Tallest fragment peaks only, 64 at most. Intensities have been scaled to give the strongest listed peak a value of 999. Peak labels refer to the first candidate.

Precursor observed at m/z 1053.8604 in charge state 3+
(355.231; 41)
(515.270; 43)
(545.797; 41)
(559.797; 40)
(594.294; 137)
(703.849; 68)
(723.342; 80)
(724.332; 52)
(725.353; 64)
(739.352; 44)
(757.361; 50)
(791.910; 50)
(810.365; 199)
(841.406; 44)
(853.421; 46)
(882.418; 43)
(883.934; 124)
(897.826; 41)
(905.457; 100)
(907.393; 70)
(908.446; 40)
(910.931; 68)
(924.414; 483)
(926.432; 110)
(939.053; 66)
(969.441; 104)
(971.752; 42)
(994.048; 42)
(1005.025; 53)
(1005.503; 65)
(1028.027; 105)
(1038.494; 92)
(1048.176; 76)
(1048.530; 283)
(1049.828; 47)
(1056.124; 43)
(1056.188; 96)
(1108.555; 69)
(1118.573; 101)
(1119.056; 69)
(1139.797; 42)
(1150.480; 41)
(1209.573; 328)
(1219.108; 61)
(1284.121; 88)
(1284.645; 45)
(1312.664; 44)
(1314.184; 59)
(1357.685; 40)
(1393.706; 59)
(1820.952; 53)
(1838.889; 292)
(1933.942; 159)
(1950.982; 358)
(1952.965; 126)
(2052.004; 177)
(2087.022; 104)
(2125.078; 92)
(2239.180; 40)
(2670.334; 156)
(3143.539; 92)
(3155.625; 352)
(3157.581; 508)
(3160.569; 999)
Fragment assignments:
| m/z | ion |
|---|---|
| 594.29 | y5 |
| 723.34 | y6 +E |
| 810.37 | y7 +S |
| 924.41 | y8 +N |
| 1108.56 | y10 +AL |
| 1209.57 | y11 +T |
| 1393.71 | y13 +AI |
| 2670.33 | y25 |
| 883.93 | b16++ |
| 1950.98 | b18 +AI |
| 2052.00 | b19 +T |
| 1118.57 | b21++ +AL |
| 1219.11 | b23++ +NS |
| 907.39 | y8-NH3 |
| 739.35 | b13-H2O++ |
| 910.93 | b17-NH3++ |
| 1933.94 | b18-NH3 |
| 1048.18 | precursor-NH3+++ |
Top hit: LDNFPTNLHPMSQLSAAITALNSESNFAR
Confidence: fairly high, 90%
Next best: -
Chemical formula: C137H215N39O45S | Calculated monoisotopic mass: 3158.5455 Da | Matched intensity: 35% | Backbone bonds with an ion: 8 of 28 | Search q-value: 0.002 | From protein: Citrate synthase, mitochondrial (Cs, Q9CZU6) | Location: 155-183

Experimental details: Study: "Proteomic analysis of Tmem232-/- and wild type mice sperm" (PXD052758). Organism of origin: Mus musculus. Experimental condition: material: sperm from caudal epididymis; time: 8 weeks old; multiplexed genotypes: Tmem232 knockout and wild type. The protein sample was treated with trypsin for digestion. MS instrument: timsTOF Pro. Fragments with a clear isotope pattern were recalculated as singly charged ions.